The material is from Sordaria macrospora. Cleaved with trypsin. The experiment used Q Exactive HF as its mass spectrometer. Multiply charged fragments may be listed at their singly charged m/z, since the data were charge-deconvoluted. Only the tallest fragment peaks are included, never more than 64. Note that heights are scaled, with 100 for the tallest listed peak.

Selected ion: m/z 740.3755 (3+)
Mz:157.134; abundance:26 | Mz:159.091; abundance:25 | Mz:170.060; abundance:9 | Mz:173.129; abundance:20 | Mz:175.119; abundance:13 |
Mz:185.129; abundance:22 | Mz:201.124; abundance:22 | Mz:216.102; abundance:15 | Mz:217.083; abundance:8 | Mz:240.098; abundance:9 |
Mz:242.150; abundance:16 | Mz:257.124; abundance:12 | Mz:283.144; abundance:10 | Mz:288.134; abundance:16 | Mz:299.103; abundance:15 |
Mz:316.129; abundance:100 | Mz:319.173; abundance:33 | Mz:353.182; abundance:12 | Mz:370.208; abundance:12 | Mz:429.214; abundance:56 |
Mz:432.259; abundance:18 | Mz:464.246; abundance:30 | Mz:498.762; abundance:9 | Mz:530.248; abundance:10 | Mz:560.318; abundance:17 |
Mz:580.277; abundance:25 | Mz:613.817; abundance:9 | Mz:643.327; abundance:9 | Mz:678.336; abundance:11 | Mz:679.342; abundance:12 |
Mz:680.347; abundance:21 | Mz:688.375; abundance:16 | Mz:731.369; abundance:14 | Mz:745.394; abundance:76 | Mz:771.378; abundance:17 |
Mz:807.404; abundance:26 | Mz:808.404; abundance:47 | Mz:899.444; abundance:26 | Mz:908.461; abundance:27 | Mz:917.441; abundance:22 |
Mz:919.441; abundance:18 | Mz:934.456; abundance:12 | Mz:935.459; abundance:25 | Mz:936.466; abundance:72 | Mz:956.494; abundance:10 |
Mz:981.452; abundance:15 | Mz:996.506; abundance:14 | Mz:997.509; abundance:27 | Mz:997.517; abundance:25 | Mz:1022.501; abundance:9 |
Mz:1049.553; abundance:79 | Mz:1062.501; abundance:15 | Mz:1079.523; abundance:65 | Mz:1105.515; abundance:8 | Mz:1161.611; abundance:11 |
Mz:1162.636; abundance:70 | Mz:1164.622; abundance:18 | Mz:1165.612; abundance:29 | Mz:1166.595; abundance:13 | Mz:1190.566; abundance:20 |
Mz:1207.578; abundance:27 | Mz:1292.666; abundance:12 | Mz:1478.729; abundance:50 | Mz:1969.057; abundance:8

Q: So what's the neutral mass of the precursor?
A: First m/z − 1.00728, then × 3: 2218.105 Da.

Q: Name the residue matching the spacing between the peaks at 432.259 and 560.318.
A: The gap equals 128.059 and corresponds to glutamine (Q), which has a residue mass of 128.059.

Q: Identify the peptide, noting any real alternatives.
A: ALESELQQIQGNYGQQIGSR - 99%

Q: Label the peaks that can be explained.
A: 745.394 = y7 | 1079.523 = y10 | 319.173 = y3 | 1207.578 = y11 | 908.461 = y8 | 157.134 = a2 | 899.444 = b8 | 185.129 = b2 | 1190.566 = y11-NH3 | 432.259 = y4 | 771.378 = b7 | 560.318 = y5 | 688.375 = y6 | 1062.501 = y10-NH3 | 175.119 = y1 | 370.208 = internal-LQQ | 530.248 = b5 | 1022.501 = y9 | 643.327 = b6

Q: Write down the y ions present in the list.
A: y1, y3, y4, y5, y6, y7, y8, y9, y10 and y11.